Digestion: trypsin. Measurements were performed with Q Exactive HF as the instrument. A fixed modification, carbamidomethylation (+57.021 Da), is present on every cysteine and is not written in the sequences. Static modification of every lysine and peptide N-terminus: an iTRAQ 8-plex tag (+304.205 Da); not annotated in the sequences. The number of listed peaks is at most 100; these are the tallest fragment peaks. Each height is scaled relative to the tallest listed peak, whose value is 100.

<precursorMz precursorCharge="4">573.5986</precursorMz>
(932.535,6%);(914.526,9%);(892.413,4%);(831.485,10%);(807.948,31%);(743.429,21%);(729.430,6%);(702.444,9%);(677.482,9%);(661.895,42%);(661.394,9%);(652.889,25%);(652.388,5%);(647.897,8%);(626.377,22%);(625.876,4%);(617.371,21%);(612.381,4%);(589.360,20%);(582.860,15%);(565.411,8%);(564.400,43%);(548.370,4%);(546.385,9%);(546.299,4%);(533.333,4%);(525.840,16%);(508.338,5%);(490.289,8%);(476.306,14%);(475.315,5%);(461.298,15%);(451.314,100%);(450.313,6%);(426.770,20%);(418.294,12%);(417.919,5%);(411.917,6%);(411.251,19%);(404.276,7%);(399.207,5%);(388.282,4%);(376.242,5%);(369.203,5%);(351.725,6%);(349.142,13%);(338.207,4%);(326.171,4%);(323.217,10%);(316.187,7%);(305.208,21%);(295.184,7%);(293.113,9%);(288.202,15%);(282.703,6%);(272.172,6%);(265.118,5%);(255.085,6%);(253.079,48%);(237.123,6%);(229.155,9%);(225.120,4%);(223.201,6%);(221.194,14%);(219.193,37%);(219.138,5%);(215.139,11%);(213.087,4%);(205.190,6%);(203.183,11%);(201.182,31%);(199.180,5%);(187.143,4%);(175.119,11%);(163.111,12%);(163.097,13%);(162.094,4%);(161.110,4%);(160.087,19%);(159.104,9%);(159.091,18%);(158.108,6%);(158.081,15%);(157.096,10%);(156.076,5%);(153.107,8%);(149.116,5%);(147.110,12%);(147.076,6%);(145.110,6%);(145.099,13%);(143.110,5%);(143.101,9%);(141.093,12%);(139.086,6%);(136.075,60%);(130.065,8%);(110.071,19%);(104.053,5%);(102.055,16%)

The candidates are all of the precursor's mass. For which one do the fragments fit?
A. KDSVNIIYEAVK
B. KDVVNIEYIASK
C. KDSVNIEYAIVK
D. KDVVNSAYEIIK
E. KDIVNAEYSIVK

KDVVNSAYEIIK, listed as D.

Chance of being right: 99%
Assigned peaks: 451.31 is y1 | 564.40 is y2 | 282.70 is y2(2+) | 677.48 is y3 | 426.77 is b2(2+) | 476.31 is b3(2+) | 525.84 is b4(2+) | 582.86 is b5(2+) | 626.38 is b6(2+) | 661.90 is b7(2+) | 743.43 is b8(2+) | 807.95 is b9(2+) | 546.39 is y2-H2O | 617.37 is b6-H2O(2+) | 652.89 is b7-H2O(2+) | 102.06 is immonium E | 136.08 is immonium Y